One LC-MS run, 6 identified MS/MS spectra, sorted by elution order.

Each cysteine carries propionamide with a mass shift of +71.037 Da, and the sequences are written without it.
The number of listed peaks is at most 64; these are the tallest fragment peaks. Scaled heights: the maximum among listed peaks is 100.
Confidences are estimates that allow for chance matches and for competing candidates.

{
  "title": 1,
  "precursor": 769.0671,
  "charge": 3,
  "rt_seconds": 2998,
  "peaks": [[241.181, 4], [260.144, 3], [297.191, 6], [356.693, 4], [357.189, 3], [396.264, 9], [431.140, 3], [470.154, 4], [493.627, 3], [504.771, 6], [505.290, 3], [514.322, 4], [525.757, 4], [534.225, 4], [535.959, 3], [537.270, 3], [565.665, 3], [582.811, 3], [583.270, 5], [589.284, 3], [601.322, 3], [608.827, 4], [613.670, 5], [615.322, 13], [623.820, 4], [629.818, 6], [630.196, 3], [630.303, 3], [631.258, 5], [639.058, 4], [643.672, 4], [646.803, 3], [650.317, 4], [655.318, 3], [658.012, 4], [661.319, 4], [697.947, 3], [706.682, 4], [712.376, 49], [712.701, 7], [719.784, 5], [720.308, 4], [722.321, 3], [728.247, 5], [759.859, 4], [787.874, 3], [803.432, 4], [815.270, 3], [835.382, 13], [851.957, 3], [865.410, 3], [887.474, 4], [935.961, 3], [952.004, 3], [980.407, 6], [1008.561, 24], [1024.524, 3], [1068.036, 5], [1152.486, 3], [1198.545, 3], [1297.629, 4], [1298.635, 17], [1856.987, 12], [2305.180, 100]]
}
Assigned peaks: 615.322 [y7], 712.376 [y8], 356.693 [y8^2+], 1008.561 [y11], 851.957 [y17^2+], 1856.987 [y19], 658.012 [y20^3+], 1068.036 [y21^2+], 1297.629 [b12], 2305.180 [prec], 297.191 [internal-PAK], 396.264 [internal-VPAK]
Candidates, best first:
- GLYDGPVHEVMVPAKPGSGAPAR | 0.90

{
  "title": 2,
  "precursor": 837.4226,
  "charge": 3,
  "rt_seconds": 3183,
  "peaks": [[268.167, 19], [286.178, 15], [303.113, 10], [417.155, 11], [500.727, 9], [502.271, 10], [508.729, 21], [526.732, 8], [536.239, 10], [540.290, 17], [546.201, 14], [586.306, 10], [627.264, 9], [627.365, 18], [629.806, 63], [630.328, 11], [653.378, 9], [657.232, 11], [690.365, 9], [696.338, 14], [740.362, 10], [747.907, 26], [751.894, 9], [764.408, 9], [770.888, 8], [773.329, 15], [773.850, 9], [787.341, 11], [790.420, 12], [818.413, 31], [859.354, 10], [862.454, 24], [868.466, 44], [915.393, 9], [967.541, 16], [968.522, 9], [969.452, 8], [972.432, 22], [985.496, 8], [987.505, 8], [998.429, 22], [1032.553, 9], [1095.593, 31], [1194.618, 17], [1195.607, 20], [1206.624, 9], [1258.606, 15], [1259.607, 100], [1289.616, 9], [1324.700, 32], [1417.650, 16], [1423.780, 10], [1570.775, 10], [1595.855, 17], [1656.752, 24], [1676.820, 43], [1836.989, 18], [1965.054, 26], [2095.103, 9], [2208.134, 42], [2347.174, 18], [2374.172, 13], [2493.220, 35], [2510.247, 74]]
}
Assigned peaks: 540.290 [y4], 653.378 [y5], 868.466 [y7], 967.541 [y8], 1095.593 [y9], 1324.700 [y11], 1423.780 [y12], 747.907 [y13^2+], 1595.855 [y14], 862.454 [y15^2+], 1836.989 [y16], 1965.054 [y17], 2208.134 [y19], 303.113 [b2], 417.155 [b3], 546.201 [b4], 787.341 [b6], 915.393 [b7], 764.408 [y6-17], 1206.624 [y10-17], 657.232 [b5-17], 998.429 [b8-18], 2510.247 [prec]
Candidates, best first:
- CQNEQLQTAVTQQVSQIQQHK | 0.99

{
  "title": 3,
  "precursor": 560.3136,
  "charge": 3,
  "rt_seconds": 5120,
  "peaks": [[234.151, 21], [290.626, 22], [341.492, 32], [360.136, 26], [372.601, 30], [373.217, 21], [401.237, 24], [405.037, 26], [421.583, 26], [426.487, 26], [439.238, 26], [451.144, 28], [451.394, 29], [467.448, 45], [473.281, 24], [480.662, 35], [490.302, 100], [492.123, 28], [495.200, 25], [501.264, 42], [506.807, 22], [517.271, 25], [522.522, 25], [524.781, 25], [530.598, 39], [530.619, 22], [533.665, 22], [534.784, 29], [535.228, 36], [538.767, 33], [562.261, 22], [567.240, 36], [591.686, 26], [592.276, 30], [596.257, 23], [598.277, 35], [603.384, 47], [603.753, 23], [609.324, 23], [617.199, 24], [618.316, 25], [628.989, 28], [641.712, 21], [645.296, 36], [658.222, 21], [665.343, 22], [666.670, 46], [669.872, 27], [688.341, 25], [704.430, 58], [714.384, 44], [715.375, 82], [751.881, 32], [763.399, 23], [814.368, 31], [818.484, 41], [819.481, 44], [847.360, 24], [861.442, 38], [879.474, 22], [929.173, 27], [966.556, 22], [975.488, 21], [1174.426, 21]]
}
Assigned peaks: 490.302 [y4], 603.384 [y5], 704.430 [y6], 818.484 [y7], 501.264 [b5], 714.384 [b7], 861.442 [b8], 975.488 [b9], 538.767 [b10^2+], 473.281 [y4-17], 598.277 [b6-17]
Candidates, best first:
- KGTDVNVFNTILTTR | 0.90

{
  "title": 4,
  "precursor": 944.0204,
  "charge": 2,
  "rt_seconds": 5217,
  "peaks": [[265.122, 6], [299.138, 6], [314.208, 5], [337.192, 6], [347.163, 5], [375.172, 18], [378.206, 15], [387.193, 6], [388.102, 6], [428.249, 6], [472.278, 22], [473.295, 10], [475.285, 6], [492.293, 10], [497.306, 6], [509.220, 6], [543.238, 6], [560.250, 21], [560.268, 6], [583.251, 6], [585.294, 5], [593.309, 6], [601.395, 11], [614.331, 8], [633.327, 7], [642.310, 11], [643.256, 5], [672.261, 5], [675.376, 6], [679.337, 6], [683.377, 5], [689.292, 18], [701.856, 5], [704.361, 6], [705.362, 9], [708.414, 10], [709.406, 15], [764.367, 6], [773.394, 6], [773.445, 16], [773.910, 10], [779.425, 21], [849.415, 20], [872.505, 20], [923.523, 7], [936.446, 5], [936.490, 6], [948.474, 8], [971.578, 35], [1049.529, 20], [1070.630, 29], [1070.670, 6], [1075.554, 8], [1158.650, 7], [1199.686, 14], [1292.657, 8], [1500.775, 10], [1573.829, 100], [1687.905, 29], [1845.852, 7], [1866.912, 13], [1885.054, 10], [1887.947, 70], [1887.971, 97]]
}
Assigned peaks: 849.415 [y7], 948.474 [y8], 1049.529 [y9], 1573.829 [y14], 314.208 [b3]
Candidates, best first:
- SILPSNLLTVCQEGTLK | 0.90
Probably mixed in: M(ox)QVNAEEVVVGDLVEIK, 2+, precursor 944.50. Ions: 375.172 [b3], 560.250 [b5], 601.395 [y5], 689.292 [b6], 773.445 [y7], 872.505 [y8], 971.578 [y9], 1199.686 [y11]

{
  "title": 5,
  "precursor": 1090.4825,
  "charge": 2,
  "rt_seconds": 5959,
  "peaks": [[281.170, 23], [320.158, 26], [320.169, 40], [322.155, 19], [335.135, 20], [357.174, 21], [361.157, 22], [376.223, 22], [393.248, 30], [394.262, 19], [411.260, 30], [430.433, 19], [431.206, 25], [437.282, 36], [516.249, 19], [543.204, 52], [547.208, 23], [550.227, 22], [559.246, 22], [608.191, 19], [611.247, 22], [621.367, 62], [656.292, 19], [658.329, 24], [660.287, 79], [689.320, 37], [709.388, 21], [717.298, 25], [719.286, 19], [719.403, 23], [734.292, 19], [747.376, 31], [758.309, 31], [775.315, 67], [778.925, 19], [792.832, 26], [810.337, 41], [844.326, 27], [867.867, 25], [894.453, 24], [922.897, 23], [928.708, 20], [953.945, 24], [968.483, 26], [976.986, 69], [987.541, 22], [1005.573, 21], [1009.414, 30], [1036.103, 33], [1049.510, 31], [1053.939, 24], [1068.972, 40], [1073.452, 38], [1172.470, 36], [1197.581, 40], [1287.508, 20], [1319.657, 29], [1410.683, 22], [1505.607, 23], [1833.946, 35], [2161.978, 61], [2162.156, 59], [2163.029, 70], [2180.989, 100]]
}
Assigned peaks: 320.169 [y3], 747.376 [y7], 894.453 [y8], 660.287 [b7], 775.315 [b8], 1009.414 [b10], 1172.470 [b11], 431.206 [y4-17], 658.329 [y6-18], 543.204 [b6-18], 844.326 [b9-18]
Candidates, best first:
- ETASGDVDSFYNFADIQMGI | 0.90

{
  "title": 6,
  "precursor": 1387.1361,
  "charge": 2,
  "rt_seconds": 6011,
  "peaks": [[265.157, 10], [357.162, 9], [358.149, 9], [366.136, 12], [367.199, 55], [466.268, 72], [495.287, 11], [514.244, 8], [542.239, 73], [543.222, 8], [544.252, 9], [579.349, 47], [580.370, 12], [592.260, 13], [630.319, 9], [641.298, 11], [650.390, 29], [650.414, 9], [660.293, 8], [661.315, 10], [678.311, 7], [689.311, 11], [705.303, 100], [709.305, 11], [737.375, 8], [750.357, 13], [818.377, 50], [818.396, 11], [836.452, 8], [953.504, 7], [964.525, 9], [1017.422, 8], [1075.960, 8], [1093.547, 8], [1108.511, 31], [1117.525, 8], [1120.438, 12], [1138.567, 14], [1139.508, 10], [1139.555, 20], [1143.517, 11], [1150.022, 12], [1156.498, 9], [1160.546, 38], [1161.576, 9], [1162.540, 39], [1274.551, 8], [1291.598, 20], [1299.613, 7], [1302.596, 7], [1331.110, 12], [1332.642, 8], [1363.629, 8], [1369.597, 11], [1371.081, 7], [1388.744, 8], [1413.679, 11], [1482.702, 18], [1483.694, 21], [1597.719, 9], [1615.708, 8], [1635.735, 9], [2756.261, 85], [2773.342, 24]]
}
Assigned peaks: 367.199 [y3], 466.268 [y4], 579.349 [y5], 650.390 [y6], 836.452 [y8], 964.525 [y9], 1138.567 [y10], 1482.702 [y14], 357.162 [b3], 542.239 [b5], 705.303 [b6], 818.377 [b7], 1160.546 [b10], 1291.598 [b11], 1635.735 [b15], 1143.517 [b10-17], 1274.551 [b11-17], 514.244 [a5], 1483.694 [y14 M+1]
Candidates, best first:
- (ac)-AGWNAYIDNLMADGTCQDAAIVGYK | 0.99

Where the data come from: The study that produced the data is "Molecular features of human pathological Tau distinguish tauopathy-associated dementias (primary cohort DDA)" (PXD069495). The sample analysed here came from Homo sapiens. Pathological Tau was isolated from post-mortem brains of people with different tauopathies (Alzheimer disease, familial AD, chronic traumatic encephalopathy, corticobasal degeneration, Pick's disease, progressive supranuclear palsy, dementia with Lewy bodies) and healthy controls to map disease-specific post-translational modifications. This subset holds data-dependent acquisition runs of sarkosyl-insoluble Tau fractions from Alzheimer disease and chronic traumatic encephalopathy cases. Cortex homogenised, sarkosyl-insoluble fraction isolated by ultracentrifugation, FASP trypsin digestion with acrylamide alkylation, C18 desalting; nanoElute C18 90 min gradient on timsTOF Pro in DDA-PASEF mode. Sample details: material: cerebral cortex; clinical group: Alzheimer disease; extract: sarkosyl-insoluble fraction. Proteolysis was carried out with trypsin. Instrument for these spectra: timsTOF Pro.